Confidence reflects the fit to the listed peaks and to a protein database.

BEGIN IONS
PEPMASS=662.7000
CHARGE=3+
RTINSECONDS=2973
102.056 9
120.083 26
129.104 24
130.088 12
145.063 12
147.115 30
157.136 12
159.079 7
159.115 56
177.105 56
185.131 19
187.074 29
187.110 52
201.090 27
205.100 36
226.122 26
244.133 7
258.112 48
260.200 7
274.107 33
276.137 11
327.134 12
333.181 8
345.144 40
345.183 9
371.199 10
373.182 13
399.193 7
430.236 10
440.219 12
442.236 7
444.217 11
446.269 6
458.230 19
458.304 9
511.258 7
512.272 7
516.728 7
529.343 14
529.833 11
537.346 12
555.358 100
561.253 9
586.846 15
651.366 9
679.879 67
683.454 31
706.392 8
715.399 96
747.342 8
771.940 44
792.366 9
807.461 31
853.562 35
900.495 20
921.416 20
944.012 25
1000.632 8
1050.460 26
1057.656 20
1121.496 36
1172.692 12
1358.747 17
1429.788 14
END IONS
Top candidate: VSGEALAGEDGFGIKPPTIK, 0.99
Mods: none | Chemical formula: C89H144N22O29 | Calculated monoisotopic mass: 1985.0470 Da | Share of listed intensity explained: 81% | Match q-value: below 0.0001 | Source protein: Uridylate kinase (pyrH, A0A2R7ZZS6) | Measured neutral mass: 1985.078 Da
Peak assignments: imm. E at 102.056; imm. F at 120.083; y1-H2O at 129.104; y1-NH3 at 130.088; internal-SG at 145.063; y1 at 147.115; internal-AL-CO at 157.136; internal-GE-CO at 159.079; a2 at 159.115; internal-GF-CO at 177.105; internal-AL at 185.131; internal-GE at 187.074; b2 at 187.110; internal-EA at 201.090; internal-GF at 205.100; b3-H2O at 226.122; b3 at 244.133; internal-GEA at 258.112; y2 at 260.200; internal-SGE at 274.107; internal-SGEA at 345.144; internal-GEAL at 371.199; b5 at 444.217; y4 at 458.304; y5-H2O at 537.346; y5 at 555.358; y11++ at 586.846; y12++ at 651.366; y13++ at 679.879; y6 at 683.454; y14-H2O++ at 706.392; y14++ at 715.399; y15++ at 771.940; y16++ at 807.461; y8 at 853.562; y18++ at 900.495; y19++ at 944.012; y9 at 1000.632; y10 at 1057.656; y11 at 1172.692; y13 at 1358.747; y14 at 1429.788

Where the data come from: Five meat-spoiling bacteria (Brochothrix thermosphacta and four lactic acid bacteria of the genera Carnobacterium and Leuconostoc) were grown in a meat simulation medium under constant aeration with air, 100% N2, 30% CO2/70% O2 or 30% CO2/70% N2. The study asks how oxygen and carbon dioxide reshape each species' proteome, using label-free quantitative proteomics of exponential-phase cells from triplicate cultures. Cleavage enzyme: trypsin. Instrument: Q Exactive HF-X, HCD.